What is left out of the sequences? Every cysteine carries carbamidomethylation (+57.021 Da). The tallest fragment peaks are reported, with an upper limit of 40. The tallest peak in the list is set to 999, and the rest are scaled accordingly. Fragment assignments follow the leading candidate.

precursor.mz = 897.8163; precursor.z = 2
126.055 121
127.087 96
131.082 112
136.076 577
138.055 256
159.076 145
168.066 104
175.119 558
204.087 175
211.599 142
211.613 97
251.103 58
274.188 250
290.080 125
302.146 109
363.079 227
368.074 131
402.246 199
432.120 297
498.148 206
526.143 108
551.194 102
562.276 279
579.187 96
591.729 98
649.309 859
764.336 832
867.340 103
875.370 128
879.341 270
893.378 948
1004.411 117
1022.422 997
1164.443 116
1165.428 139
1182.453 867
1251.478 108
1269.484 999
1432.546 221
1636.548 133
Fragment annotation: 175.119 y(1); 274.188 y(2); 402.246 y(3); 562.276 y(4); 649.309 y(5); 764.336 y(6); 893.378 y(7); 1022.422 y(8); 1182.453 y(9); 591.729 y(9)²⁺; 1269.484 y(10); 1432.546 y(11); 363.079 b(2); 526.143 b(3); 875.370 y(7)-H2O; 1004.411 y(8)-H2O; 1164.443 y(9)-H2O; 1165.428 y(9)-NH3; 1251.478 y(10)-H2O; 498.148 a(3); 251.103 internal YS; 290.080 internal CE; 136.076 imm Y
First choice: [Acetyl]-CCYSCEEDSCQVR, near certain, 99%
Calculated mass: 1793.6113 Da; Precursor mass error: +3.7 ppm; Backbone bonds with an ion: 11 of 12; Residues whose order the peaks leave open: C1-C2

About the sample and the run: Origin (species): Homo sapiens. The sample: material: stimulated saliva; extract: LysC and trypsin digest; method: nano-LC C18 reversed phase, Q Exactive HF, top12 DDA HCD. The experiment used HCD for fragmentation.